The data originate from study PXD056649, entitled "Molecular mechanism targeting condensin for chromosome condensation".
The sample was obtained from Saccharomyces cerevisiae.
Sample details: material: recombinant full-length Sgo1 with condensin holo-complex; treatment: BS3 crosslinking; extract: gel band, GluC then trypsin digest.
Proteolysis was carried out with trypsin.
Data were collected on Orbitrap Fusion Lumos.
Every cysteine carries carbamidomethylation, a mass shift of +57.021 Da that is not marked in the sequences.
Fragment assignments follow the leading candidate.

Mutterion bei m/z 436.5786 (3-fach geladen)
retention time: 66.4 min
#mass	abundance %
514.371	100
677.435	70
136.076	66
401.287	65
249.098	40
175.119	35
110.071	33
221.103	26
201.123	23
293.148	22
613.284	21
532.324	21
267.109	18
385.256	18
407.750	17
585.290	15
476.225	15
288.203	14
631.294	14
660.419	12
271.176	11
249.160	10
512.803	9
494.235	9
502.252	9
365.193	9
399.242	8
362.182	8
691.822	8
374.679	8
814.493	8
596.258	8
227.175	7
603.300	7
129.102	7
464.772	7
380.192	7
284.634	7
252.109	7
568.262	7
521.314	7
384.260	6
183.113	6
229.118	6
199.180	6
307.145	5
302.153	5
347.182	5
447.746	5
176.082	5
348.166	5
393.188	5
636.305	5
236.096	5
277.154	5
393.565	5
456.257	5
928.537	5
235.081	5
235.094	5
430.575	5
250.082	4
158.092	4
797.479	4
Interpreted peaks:
y1 175.119
y2 288.203
y3 401.287
y4 514.371
y5 677.435
y6 814.493
y6^2+ 407.750
y7 928.537
y7^2+ 464.772
y8^2+ 521.314
y9^3+ 393.565
b2 267.109
b3 380.192
b4 494.235
b5 631.294
y1-17 158.092
y2-17 271.176
y3-17 384.260
y7-17^2+ 456.257
y8-17^2+ 512.803
b2-18 249.098
b3-18 362.182
b4-18 476.225
b5-18 613.284
b5-18^2+ 307.145
b8-17^2+ 502.252
a5 603.300
precursor-18^3+ 430.575
int IL-28 199.180
int IL 227.175
int YI-28 249.160
int NH 252.109
int YI 277.154
int HLN 365.193
H immonium 110.071
Y immonium 136.076
Top candidate: EHLNHYILLR
Est. probability: 99%
Elemental formula: C60H94N18O15
Calculated mass: 1306.7146 Da
Error: -0.5 ppm
Intensity explained: 72%
Bond coverage: 9 of 9
From protein: Condensin complex subunit 3 (YCG1, Q06680)
Residues: 390-399
Specificity: one end was not made by the enzyme
Stretches of unproven order: none